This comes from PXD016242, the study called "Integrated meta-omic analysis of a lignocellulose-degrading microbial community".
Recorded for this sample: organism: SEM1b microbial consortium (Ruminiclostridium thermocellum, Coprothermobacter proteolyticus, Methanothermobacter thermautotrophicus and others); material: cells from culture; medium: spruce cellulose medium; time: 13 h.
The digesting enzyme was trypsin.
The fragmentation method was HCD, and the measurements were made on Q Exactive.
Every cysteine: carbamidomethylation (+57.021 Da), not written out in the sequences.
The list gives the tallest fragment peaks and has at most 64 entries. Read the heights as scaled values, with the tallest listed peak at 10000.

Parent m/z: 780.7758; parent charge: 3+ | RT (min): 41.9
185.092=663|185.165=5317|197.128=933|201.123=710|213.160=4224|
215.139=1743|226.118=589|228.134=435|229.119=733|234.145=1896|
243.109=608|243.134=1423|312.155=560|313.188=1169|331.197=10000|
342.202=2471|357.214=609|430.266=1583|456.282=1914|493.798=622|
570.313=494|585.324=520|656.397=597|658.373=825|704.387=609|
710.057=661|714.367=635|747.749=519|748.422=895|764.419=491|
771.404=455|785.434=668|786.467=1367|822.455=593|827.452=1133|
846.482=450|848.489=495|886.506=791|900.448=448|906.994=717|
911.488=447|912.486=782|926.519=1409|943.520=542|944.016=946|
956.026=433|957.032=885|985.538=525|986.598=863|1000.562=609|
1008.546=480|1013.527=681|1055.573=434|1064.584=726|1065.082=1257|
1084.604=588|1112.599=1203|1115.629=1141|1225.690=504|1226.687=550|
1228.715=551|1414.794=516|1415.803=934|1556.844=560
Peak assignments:
  234.15 y2 +SK
  331.20 y3 +P
  430.27 y4 +V
  658.37 y6 +EV
  786.47 y7 +K
  493.80 y9^2 +SI
  1115.63 y10 +E
  1228.72 y11 +I
  1414.79 y12 +W
  943.52 y16^2
  1064.58 y18^2 +EI
  710.06 y18^3
  747.75 y19^3 +L
  213.16 b2 +VL
  342.20 b3 +E
  570.31 b5 +ID
  827.45 b7 +KE
  926.52 b8 +V
  1112.60 b9 +W
  1225.69 b10 +I
  956.03 b16^2
  313.19 y3-H2O
  1055.57 y18-H2O^2
  185.17 a2
  1084.60 a9
  185.09 PS internal
  197.13 VP internal
  201.12 SI internal
  215.14 LE-CO internal
  229.12 ID internal
  243.13 LE internal
  357.21 IDK internal
  456.28 KEVV internal
  944.02 y16^2 iso1
  1065.08 y18^2 iso1
  1226.69 b10 iso1
Matches:
  VLEIDKEVWIESIKEVVPSK: 99%
Modified residues: none
Molecular formula: C108H178N24O33
Bonds covered: 15 of 19
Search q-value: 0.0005
Source protein: Indolepyruvate ferredoxin oxidoreductase subunit beta (Cthe_0614, A3DD20)
Protein positions: 156-175
Observed mass: 2339.306 Da
Residues the ladder does not order: K6-E7, S12-I13, E15-V16, S19-K20